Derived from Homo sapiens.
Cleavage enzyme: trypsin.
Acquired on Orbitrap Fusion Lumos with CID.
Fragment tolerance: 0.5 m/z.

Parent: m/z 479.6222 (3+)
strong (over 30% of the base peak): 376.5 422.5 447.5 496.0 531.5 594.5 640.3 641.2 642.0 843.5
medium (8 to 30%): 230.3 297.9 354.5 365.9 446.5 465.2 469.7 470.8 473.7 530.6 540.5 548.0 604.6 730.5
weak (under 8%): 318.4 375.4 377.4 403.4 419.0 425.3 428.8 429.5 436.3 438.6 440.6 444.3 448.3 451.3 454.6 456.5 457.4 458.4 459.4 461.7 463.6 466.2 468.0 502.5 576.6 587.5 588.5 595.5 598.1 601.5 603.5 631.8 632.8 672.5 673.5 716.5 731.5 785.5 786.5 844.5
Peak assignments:
- 376.5: y1 +K[TMT6plex]
- 447.5: y2 +A
- 594.5: y3 +F
- 297.9: y3(2+)
- 354.5: y4(2+) +L
- 419.0: y5(2+) +E
- 454.6: y6(2+) +A
- 601.5: b4
- 730.5: b5 +E
- 365.9: b5(2+)
- 843.5: b6 +L
- 422.5: b6(2+)
- 496.0: b7(2+) +F
- 531.5: b8(2+) +A
- 502.5: a3
- 473.7: precursor-18(3+)
- 377.4: y1 13C
- 448.3: y2 13C
- 595.5: y3 13C
- 731.5: b5 13C
- 844.5: b6 13C
Rank 1: [TMT6plex]-AQTAELFAK[TMT6plex] [very high, 99%]
Mods: a TMT 6/10/11-plex tag on the N-terminus and a TMT 6/10/11-plex tag on K9
Formula: C60[13C]8H111N13[15N]2O18
Cleavages seen: 6 of 8
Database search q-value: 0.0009
Organism: Homo sapiens
Residues the ladder does not order: A1-T3